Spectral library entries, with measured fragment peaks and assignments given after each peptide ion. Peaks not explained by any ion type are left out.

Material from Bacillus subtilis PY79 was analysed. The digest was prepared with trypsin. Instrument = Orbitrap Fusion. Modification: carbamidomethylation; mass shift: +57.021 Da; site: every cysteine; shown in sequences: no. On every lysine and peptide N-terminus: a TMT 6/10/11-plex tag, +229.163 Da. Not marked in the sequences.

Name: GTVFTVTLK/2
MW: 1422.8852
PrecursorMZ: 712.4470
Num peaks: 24
120.081 7 Imm-F
230.171 81 tag ion
287.193 11 b1
360.246 8 a2
376.278 42 y1
388.242 22 b2
459.315 15 a3
487.311 28 b3
489.363 23 y2
590.411 22 y3
606.386 8 a4
634.381 21 b4
689.482 10 y4
717.418 8 b5-H2O
735.429 30 b5
790.530 15 y5
806.502 9 a6
816.488 9 b6-H2O
834.498 22 b6
917.535 8 b7-H2O
935.546 14 b7
937.598 14 y6
1036.670 8 y7
1423.901 100 precursor
Est. probability: 0.99

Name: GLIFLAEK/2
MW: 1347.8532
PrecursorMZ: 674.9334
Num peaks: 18
120.081 19 Imm-F
230.171 100 tag ion
287.192 16 b1
372.282 18 a2
376.277 49 y1
400.277 40 b2
485.366 10 a3
505.320 12 y2
513.361 25 b3
576.357 24 y3
660.430 31 b4
689.442 11 y4
773.515 21 b5
836.511 26 y5
844.551 13 b6
949.594 10 y6
973.596 10 b7
1348.864 98 precursor
Est. probability: 0.99

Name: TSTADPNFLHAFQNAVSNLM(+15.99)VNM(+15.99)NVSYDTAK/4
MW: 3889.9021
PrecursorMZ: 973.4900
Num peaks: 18
110.072 23 Imm-H
120.081 29 Imm-F
230.171 69 tag ion
376.278 50 y1
447.315 13 y2
548.364 32 y3
663.393 24 y4
705.367 100 b5
826.456 11 y5
887.447 14 b14 2+
913.490 60 y6
916.465 22 b7
1007.510 11 b17-NH3 2+
1063.533 23 b8
1176.622 22 b9
1384.717 20 b11
1659.846 21 b13
1844.925 74 b15
Est. probability: 0.90

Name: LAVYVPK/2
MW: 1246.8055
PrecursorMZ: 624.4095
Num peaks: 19
136.076 9 Imm-Y
230.171 63 tag ion
315.261 16 a1
334.177 4 int. AVY
343.256 27 b1
376.277 20 y1
386.298 5 a2
414.293 32 b2
473.331 100 y2
485.367 5 a3
513.362 32 b3
572.399 13 y3
648.431 6 a4
676.426 48 b4
735.464 13 y4
747.500 5 a5
775.495 32 b5
834.532 7 y5
905.568 12 y6
Est. probability: 0.99

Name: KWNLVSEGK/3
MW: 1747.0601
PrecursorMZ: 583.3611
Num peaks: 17
230.171 30 tag ion
376.277 13 y1
433.299 9 y2
559.435 7 a1
562.348 4 y3
587.431 13 b1
649.374 21 y4
745.515 5 a2
748.443 10 y5
859.562 10 a3
887.554 39 b3
972.643 24 a4
1000.637 23 b4
1071.710 5 a5
1099.703 9 b5
1161.651 5 y8
1748.085 100 precursor
Est. probability: 0.99